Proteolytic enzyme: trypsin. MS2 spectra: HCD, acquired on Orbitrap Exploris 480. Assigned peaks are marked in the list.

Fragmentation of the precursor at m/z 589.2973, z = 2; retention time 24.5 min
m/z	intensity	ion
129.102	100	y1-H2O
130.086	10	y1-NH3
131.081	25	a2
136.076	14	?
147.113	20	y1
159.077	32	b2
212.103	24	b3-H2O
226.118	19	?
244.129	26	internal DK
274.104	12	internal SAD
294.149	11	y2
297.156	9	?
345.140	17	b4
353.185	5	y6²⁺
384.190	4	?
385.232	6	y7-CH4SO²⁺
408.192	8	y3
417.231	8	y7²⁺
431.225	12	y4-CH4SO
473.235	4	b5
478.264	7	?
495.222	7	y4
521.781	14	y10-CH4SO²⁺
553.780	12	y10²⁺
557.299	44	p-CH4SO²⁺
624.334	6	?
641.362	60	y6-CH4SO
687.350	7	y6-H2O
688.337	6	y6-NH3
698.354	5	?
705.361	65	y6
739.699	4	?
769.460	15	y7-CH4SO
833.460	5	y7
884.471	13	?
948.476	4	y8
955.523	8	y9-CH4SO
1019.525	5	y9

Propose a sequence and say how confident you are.
ASADKPLSNM[+15.9949]K, 0.99

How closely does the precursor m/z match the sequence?
Taking 589.2977 as the calculated m/z, the error equals -0.7 ppm.

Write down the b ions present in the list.
b2, b4 and b5.

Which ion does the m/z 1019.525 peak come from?
The peak at m/z 1019.525 belongs to y9, i.e. the last 9 residues (ADKPLSNMK), charge 1+.

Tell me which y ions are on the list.
y1, y2, y3, y4, y6, y7, y8, y9 and y10.